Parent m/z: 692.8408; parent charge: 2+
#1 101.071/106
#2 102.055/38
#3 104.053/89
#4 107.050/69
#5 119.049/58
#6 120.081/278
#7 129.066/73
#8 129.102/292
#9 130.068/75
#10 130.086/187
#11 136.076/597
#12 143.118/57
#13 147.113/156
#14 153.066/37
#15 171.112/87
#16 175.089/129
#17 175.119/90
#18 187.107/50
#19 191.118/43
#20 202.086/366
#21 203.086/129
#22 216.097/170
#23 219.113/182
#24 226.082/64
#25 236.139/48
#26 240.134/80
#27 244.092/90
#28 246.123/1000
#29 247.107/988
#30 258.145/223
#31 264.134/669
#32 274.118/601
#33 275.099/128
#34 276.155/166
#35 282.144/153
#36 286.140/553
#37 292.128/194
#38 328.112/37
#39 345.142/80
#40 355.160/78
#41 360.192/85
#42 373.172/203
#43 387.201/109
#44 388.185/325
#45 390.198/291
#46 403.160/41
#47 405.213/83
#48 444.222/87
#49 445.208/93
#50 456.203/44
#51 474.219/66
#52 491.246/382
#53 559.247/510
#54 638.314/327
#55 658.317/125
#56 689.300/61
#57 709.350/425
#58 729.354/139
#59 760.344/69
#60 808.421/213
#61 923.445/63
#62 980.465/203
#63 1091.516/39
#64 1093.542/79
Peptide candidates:
1. QYLGDVAFTNEK - 99%
Modifications: none | Monoisotopic mass: 1383.6670 Da | Share of listed intensity explained: 69% | Backbone bonds with an ion: 10 of 11 | From protein: Amidase enhancer domain protein (lytB, A0A0B6AHN6) | Protein positions: 111-122 | Protein's organism: Priestia megaterium
Peak identities:
mz,ion
264.134,a2
274.118,b2-H2O
136.076,Imm-Y
286.140,LGD internal
559.247,b5-H2O
709.350,y6
491.246,y4
638.314,y5
388.185,b3-NH3
129.102,y1-H2O
390.198,y3
120.081,Imm-F
258.145,y2-H2O
808.421,y7
980.465,y9
373.172,y3-NH3
292.128,b2
130.086,y1-NH3
219.113,AF internal
216.097,TN internal
276.155,y2
147.113,y1
729.354,b7-H2O
275.099,b2-NH3
658.317,b6-H2O
387.201,b3-H2O
101.071,a1
445.208,b4-NH3
244.092,NE internal
444.222,b4-H2O
171.112,LG internal
405.213,b3
345.142,TNE internal
1093.542,y10
474.219,y4-NH3
226.082,NE-H2O internal
923.445,y8
143.118,LG-CO internal
191.118,AF-CO internal
1091.516,b10-H2O
102.055,Imm-E

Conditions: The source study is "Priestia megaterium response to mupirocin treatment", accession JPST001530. The material is from Priestia megaterium NBRC 15308 = ATCC 14581. Proteolytic enzyme: trypsin. Instrument used: Q Exactive.